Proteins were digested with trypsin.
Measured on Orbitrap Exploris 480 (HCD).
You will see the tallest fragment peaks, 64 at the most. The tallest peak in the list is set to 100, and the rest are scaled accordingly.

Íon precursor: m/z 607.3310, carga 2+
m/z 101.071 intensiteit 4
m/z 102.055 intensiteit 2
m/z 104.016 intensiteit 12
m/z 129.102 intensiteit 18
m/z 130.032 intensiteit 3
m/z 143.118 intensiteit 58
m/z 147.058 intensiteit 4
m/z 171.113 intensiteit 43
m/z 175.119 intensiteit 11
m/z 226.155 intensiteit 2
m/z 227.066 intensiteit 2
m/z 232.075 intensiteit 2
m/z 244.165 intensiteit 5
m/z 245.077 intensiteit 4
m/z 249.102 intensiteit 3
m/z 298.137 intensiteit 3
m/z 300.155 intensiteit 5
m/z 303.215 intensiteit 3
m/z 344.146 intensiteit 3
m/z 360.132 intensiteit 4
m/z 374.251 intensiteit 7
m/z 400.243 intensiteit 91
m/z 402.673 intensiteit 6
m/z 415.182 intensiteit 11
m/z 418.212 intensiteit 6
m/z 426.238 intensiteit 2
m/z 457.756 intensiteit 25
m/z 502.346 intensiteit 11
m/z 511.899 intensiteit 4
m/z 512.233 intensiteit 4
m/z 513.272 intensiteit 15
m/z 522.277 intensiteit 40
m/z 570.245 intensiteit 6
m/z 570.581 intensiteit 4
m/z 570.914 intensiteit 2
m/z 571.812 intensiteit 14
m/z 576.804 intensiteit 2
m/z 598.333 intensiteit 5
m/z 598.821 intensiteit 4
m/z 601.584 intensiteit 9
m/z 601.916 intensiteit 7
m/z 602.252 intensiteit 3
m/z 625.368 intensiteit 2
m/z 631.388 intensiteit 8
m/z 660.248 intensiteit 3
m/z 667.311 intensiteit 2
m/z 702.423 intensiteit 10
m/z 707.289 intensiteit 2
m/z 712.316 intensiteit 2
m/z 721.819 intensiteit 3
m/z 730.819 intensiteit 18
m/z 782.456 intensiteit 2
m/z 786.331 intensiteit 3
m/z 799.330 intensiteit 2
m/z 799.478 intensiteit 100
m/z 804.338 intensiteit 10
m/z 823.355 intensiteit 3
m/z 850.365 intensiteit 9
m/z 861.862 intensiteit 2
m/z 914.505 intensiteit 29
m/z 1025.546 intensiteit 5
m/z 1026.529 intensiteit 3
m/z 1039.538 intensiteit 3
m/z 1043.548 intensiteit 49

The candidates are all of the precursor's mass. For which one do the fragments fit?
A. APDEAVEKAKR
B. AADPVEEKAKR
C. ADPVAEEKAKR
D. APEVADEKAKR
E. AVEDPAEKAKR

AVEDPAEKAKR, listed as E.

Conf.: 99%
Peak assignments:
* 102.055 = immonium E
* 143.118 = a2
* 171.113 = b2
* 175.119 = y1
* 227.066 = int ED-H2O
* 245.077 = int ED
* 298.137 = int PAE
* 300.155 = b3
* 303.215 = y2
* 344.146 = int VED
* 374.251 = y3
* 400.243 = y7²⁺
* 415.182 = b4
* 457.756 = y8²⁺
* 502.346 = y4
* 512.233 = b5
* 513.272 = y9-H2O²⁺
* 522.277 = y9²⁺
* 571.812 = y10²⁺
* 598.821 = precursor-NH3²⁺
* 625.368 = int PAEKAK
* 631.388 = y5
* 702.423 = y6
* 712.316 = b7
* 782.456 = y7-NH3
* 799.478 = y7
* 914.505 = y8
* 1025.546 = y9-H2O
* 1026.529 = y9-NH3
* 1039.538 = b10
* 1043.548 = y9